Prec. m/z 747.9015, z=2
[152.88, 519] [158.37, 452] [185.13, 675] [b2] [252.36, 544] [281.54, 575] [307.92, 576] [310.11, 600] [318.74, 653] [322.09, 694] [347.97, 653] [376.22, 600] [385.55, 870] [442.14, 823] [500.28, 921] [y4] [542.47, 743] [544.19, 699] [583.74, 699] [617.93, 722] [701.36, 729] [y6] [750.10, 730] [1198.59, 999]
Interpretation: ALLYSFVSNPEVR 90%
Error: +0.4 ppm; Intensity explained: 16%; Cleavages seen: 3 of 12; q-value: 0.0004; Residues the ladder does not order: A1-L2, L3-V7, S8-N9, P10-R13

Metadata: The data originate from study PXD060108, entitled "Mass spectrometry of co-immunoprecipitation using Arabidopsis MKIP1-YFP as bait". This one is from Arabidopsis thaliana. Recorded for this sample: strain: Col-0; extract: anti-YFP co-immunoprecipitate. The enzyme used for digestion was trypsin. Which instrument? Q Exactive. Fragments with a clear isotope pattern were recalculated as singly charged ions.